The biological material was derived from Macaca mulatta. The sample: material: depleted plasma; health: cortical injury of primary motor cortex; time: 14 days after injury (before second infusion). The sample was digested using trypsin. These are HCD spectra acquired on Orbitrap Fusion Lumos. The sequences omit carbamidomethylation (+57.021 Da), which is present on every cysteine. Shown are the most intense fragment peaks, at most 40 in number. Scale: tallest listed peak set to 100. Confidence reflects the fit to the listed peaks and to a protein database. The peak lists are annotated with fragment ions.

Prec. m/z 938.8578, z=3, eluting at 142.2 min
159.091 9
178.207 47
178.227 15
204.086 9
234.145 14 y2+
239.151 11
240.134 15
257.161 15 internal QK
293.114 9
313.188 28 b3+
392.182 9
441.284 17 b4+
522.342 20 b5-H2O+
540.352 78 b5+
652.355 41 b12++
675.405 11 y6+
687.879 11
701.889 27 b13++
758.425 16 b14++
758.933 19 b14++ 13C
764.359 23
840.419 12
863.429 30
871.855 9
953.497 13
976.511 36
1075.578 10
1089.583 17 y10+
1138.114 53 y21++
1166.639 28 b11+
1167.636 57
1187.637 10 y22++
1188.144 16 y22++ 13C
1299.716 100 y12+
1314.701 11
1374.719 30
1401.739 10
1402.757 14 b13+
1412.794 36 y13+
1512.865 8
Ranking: {"LAQKVPTADLEHVLPLAEDVTNILSK": 0.90}
Calculated mass: 2813.5539 Da | Matched intensity: 59% | Stretches of unproven order: L1-Q3, P6-E11, P15-L16, A17-V20, T21-L24, S25-K26